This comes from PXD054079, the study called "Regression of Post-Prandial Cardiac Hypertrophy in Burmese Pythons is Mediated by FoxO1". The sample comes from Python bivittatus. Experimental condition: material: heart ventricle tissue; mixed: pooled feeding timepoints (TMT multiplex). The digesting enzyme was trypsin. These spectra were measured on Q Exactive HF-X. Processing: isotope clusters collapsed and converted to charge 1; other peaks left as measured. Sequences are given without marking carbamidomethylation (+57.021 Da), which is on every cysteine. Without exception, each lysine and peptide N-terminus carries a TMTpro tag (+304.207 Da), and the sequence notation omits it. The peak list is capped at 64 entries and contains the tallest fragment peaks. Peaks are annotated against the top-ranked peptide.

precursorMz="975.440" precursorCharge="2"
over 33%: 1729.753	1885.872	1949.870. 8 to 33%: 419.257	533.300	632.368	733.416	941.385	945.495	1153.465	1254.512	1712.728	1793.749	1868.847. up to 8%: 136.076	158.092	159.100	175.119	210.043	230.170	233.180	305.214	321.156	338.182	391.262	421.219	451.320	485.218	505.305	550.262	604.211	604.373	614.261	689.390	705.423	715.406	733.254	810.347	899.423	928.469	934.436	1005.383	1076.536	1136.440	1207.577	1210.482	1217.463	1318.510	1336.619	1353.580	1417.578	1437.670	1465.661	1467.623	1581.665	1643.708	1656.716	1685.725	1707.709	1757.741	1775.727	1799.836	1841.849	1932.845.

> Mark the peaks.
mz,ion
175.12,y1
338.18,y2
485.22,y3
614.26,y4
1005.38,y7
1217.46,y9
1318.51,y10
1417.58,y11
419.26,b1
533.30,b2
632.37,b3
733.42,b4
945.50,b6
1076.54,b7
1207.58,b8
1336.62,b9
1465.66,b10
158.09,y1-NH3
321.16,y2-NH3
421.22,y3-CH4SO
550.26,y4-CH4SO
810.35,y6-CH4SO
941.39,y7-CH4SO
1153.47,y9-CH4SO
1254.51,y10-CH4SO
1353.58,y11-CH4SO
1467.62,y12-CH4SO
715.41,b4-H2O
928.47,b6-NH3
1757.74,b12-H2O
391.26,a1
505.31,a2
604.37,a3
705.42,a4
1437.67,a10
1949.87,precursor
604.21,int. PDMME
733.25,int. PDMMEE
136.08,immonium Y
305.21,intact tag

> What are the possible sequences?
1. NNVTPDMMEEM(+15.99)YR: firm

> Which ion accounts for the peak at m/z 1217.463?
The identity of the m/z 1217.463 peak is y9: the last 9 residues (PDMMEEMYR), charge 1+.